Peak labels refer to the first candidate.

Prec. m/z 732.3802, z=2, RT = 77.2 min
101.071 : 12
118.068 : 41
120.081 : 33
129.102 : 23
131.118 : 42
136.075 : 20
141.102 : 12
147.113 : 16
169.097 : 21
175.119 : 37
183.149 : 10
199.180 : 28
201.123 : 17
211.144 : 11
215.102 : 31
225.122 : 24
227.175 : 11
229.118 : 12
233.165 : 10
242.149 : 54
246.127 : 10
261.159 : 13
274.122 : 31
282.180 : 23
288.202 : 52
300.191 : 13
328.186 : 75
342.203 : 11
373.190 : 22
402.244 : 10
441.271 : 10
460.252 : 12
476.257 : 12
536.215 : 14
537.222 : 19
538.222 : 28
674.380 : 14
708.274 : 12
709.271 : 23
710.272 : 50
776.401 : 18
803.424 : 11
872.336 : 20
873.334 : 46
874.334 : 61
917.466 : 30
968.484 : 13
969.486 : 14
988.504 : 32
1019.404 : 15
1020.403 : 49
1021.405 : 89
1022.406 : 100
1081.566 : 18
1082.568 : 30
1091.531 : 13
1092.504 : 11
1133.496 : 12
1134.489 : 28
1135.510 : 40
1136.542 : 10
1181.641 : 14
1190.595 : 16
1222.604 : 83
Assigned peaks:
1222.604  y(11)
242.149  b(2)
288.202  y(2)
175.119  y(1)
120.081  F immonium
988.504  y(9)
917.466  y(8)
225.122  b(2)-NH3
674.380  y(6)
460.252  y(4)
101.071  Q immonium
803.424  y(7)
Leading candidate: LQSFANETLGDLR
Reliability: 0.99
Modifications: none
Calculated monoisotopic mass: 1462.7416 Da
Error: +2.9 ppm
Bonds covered: 8 of 12
Protein: Anaphase-promoting complex subunit 2 (AXG93_4343s1390, A0A176VVQ1)
Observed mass: 1462.746 Da

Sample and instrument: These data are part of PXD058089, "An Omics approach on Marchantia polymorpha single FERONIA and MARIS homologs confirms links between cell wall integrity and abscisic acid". Biological source: Marchantia polymorpha. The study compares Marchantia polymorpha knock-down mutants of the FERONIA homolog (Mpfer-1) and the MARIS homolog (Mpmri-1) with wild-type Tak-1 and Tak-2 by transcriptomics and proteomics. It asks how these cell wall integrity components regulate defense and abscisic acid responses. Conditions of this sample: run type: fraction series; material: thallus with rhizoids; pooled conditions: Tak-1, Tak-2, Mpfer-1, Mpmri-1; extract: strong cation exchange fractionation; fraction: SCX fraction 6. enzyme=trypsin. Fragment spectra were generated by HCD and measured on Q Exactive Plus.